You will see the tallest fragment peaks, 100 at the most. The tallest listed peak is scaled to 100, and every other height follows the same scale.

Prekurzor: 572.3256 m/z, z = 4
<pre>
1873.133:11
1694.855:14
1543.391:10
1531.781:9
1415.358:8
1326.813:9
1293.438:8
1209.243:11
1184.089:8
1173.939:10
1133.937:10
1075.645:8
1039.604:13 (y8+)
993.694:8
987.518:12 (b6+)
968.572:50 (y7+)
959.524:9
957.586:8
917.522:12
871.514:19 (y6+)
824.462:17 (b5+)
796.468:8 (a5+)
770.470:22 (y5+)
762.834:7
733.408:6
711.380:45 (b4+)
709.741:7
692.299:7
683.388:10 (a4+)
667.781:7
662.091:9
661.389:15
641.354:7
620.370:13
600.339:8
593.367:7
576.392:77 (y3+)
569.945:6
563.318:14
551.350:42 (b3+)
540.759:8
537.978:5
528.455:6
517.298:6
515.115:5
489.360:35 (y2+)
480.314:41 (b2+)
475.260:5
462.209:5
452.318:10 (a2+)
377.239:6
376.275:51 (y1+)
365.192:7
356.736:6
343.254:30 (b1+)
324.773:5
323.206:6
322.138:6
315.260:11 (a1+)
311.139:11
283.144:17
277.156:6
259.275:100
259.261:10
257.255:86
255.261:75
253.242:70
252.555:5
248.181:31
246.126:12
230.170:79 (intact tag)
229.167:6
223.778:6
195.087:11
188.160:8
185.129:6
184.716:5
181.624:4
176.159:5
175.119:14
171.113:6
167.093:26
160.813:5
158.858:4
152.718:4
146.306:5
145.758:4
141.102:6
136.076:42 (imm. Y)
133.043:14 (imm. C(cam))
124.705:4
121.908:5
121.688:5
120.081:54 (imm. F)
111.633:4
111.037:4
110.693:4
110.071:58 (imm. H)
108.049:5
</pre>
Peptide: (tmt)-IHAC(cam)LYFIAPTGHSLK(tmt)
Certainty: very strong
PTMs: a TMT 6/10/11-plex tag on the N-terminus, carbamidomethylation on C4 and a TMT 6/10/11-plex tag on K16
Intensity explained: 45%
Backbone bonds with an ion: 13 of 15
From protein: Septin (MGAL_10B044968, A0A8B6BFN0)
Position in protein: 157-172
Species: Mytilus galloprovincialis
Residues whose order the peaks leave open: F7-I8, G12-H13

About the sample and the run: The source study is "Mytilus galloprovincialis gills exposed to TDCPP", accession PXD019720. Taxon: Mytilus galloprovincialis. Conditions of this sample: run type: fraction series; material: gills; mixed conditions: control, solvent control (acetone) and TDCPP 10 µg/L at 7 and 28 days; extract: high pH reversed-phase peptide fraction; fraction: fraction 8. Digestion was done with trypsin. Mass spectrometer: LTQ Orbitrap Elite.